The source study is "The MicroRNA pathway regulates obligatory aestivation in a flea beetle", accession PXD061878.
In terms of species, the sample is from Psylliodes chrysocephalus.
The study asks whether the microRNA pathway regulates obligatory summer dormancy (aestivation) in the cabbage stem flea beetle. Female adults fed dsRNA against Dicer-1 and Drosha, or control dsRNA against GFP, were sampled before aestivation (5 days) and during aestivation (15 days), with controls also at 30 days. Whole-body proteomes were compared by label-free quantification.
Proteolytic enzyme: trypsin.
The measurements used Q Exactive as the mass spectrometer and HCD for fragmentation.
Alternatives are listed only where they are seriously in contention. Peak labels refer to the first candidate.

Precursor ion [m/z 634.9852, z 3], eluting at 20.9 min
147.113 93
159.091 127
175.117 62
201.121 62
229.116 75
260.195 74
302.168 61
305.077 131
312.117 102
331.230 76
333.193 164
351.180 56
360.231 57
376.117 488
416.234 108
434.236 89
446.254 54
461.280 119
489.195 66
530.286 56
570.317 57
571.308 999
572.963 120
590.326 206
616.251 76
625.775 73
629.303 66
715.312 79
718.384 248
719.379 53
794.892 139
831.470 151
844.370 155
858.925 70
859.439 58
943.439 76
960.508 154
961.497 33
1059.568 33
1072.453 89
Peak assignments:
175.12 y1 +R
360.23 y3 +GK
461.28 y4 +T
590.33 y5 +E
718.38 y6 +Q
831.47 y7 +L
416.23 y7++
960.51 y8 +E
1059.57 y9 +V
530.29 y9++
794.89 y14++
858.93 y15++ +K
572.96 y15+++
616.25 b6
715.31 b7 +V
844.37 b8 +E
943.44 b9 +V
1072.45 b10 +E
351.18 y6-NH3++
629.30 precursor-NH3+++
Suggested sequence: GEKGDEVEVELQETGKR
Match confidence: almost certain, 99%
Formula: C78H131N23O32
Mass error: +0.4 ppm
Matched intensity: 42%
Cleavages seen: 12 of 16
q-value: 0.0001
Protein match: Myosin heavy chain, non-muscle (PSYICH_LOCUS2261, A0A9P0CKH4)
Residues: 80-96
Protein's organism: Psylliodes chrysocephalus
Precursor neutral mass: 1901.934 Da
Order taken from the database: G1-E2, G4-E6, G15-K16